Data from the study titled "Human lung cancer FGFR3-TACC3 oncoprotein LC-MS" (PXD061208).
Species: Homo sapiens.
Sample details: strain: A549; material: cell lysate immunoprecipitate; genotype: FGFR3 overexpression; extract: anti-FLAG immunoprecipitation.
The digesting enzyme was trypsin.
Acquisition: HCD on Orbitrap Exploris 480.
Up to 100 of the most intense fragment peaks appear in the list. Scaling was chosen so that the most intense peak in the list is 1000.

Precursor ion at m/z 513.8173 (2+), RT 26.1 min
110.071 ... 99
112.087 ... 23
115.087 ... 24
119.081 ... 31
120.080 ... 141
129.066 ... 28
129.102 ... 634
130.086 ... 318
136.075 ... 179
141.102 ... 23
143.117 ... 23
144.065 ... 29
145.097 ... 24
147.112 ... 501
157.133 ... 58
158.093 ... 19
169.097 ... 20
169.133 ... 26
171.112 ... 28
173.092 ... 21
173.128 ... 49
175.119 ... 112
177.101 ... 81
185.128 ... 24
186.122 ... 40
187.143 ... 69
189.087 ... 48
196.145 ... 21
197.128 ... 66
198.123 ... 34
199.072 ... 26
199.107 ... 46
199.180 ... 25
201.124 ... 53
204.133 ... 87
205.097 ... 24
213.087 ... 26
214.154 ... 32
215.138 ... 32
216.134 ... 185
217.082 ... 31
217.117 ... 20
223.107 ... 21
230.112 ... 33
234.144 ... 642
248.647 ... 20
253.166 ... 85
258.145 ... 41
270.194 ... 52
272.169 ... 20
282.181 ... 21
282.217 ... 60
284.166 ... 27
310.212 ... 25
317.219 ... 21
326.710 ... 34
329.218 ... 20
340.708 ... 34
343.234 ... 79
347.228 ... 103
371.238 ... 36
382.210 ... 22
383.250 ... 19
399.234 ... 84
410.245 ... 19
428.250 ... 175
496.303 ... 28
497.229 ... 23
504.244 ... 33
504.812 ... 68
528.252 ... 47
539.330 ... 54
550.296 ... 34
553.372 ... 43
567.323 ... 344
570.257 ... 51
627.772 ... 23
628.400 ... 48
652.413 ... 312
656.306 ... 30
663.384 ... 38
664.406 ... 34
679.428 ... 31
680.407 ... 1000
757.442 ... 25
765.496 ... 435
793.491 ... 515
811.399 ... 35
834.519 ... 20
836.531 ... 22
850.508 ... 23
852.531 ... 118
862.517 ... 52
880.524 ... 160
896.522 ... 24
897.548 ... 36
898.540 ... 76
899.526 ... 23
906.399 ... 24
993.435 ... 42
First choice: IREPALLSK (confidence 99%)
Mods: none | Monoisotopic mass: 1025.6233 Da | Precursor mass error: -3.2 ppm | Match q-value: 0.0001 | From protein: Helicase-like transcription factor (HLTF, Q14527) | Location: 515-523 | Organism: Homo sapiens | Observed mass: 1025.620 Da
Ions assigned: b6+ at 680.41; y2+ at 234.14; y1-H2O+ at 129.10; b7+ at 793.49; y1+ at 147.11; a7+ at 765.50; b5+ at 567.32; y1-NH3+ at 130.09; a6+ at 652.41; y2-H2O+ at 216.13; b8+ at 880.52; a8+ at 852.53; y3+ at 347.23; b2-NH3+ at 253.17; b3+ at 399.23; p-H2O++ at 504.81; int AL-CO at 157.13; a5+ at 539.33; int LS at 201.12; b8-H2O+ at 862.52; b2+ at 270.19; int LS-CO at 173.13; y6+ at 628.40; b6-NH3+ at 663.38; a3+ at 371.24; b6++ at 340.71; b5-NH3+ at 550.30; b5++ at 284.17; y7+ at 757.44; y8-NH3+ at 896.52; int AL at 185.13; immonium R-NH3 at 112.09; int PA-CO at 141.10; b3-NH3+ at 382.21; int PAL at 282.18; b4++ at 248.65; int PA at 169.10; y3-H2O+ at 329.22; y2-NH3+ at 217.12